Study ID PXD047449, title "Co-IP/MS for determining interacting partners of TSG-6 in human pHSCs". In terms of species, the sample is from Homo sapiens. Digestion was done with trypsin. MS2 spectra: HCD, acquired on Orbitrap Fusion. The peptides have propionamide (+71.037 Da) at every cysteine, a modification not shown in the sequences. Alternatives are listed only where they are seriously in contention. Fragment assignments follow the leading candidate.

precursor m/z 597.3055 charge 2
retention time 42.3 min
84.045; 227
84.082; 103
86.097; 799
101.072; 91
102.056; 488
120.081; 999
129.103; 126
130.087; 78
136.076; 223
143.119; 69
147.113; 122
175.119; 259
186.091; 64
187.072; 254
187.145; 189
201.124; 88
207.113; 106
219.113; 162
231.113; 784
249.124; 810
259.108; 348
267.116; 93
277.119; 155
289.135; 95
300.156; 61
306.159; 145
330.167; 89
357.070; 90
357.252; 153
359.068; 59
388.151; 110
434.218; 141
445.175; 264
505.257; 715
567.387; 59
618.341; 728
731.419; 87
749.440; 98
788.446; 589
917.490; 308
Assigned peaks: 84.045 [imm. E-H2O]; 86.097 [imm. L/I]; 101.072 [imm. Q]; 102.056 [a_1]; 120.081 [imm. F]; 175.119 [y_1]; 187.072 [internal EG]; 249.124 [a_2]; 259.108 [b_2-H2O]; 277.119 [b_2]; 289.135 [y_2-NH3]; 300.156 [internal EGL]; 306.159 [y_2]; 388.151 [b_3-H2O]; 434.218 [y_3]; 445.175 [b_4-H2O]; 505.257 [y_4]; 618.341 [y_5]; 731.419 [y_6]; 788.446 [y_7]; 917.490 [y_8]
Proposed peptide: EFEGLLAQMR
Confidence in the match: 0.99
Next best: none
Modified residues: none
Elemental formula: C52H84N14O16S
Error: +4.5 ppm
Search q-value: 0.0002
From protein: LIM and calponin homology domains-containing protein 1 (LIMCH1, Q9UPQ0)
Organism: Homo sapiens
Residues the ladder does not order: E1-F2